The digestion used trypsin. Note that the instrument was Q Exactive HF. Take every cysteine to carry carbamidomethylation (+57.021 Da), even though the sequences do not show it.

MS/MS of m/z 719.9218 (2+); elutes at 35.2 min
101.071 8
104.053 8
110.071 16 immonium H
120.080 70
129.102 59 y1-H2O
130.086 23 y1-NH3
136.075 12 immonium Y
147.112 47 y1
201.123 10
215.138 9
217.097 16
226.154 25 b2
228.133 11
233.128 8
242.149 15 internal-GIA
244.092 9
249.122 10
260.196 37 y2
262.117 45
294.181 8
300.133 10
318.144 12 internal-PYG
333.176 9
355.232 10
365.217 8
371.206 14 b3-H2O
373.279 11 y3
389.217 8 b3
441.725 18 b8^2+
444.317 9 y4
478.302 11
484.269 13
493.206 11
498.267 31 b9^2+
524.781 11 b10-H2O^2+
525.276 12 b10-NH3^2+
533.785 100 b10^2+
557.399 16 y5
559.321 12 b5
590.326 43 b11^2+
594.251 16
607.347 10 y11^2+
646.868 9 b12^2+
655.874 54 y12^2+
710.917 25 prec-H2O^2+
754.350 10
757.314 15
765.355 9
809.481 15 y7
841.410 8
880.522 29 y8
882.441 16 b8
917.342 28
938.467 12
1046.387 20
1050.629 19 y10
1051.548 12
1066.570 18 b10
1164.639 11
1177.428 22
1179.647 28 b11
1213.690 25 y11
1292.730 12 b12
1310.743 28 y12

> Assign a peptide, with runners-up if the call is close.
1. KPYGIAHDIALLK (0.99)

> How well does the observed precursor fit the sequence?
m/z calculated: 719.9245. Resulting error: -3.7 ppm.

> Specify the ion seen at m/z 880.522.
Ion: y8. m/z: 880.522. Corresponds to the last 8 residues (AHDIALLK), charge 1+.

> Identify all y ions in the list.
y1, y2, y3, y4, y5, y7, y8, y10, y11 and y12.